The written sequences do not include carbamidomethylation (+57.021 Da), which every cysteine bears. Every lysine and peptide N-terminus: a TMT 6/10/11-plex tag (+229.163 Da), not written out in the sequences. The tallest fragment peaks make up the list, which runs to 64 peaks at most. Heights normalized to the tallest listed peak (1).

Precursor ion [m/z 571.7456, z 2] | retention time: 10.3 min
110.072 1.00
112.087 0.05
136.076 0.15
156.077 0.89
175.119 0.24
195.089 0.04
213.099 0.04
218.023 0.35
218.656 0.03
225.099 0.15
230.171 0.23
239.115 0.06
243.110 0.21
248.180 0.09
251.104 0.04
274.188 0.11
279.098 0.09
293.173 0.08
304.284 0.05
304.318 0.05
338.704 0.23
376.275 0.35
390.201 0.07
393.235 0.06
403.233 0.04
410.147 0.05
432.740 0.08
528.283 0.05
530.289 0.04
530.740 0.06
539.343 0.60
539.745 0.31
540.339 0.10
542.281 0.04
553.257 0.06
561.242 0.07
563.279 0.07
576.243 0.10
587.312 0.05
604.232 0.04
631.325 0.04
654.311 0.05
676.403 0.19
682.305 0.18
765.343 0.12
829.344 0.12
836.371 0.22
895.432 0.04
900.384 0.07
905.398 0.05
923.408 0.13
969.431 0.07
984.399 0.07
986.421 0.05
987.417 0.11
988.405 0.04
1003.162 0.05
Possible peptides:
#1 CYEM(+15.99)ASH (high, 99%)
Formula: C44[13C]4H72N11[15N]O16S2
Theoretical neutral mass: 1141.4735 Da
Intensity explained: 47%
Cleavages seen: 6 of 6
Taxon: Rattus norvegicus
Observed mass: 1141.477 Da
Specificity: one end was not made by the enzyme
Order not fixed by the main ion series: none
Fragment annotation: 110.072 is immonium H | 136.076 is immonium Y | 156.077 is y1 | 225.099 is y2-H2O | 230.171 is intact tag | 243.110 is y2 | 390.201 is b1 | 539.745 is prec-CH4SO++ | 553.257 is b2 | 654.311 is a3 | 682.305 is b3 | 765.343 is b4-CH4SO | 829.344 is b4 | 900.384 is b5 | 987.417 is b6

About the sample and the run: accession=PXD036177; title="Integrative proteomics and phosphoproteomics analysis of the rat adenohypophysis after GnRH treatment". Sample organism: Rattus norvegicus. Sample conditions: material: adenohypophysis; multiplexed conditions: negative control and GnRH (gonadorelin) treated. Proteolysis was carried out with trypsin. The spectra come from Q Exactive HF, and fragmentation was by HCD.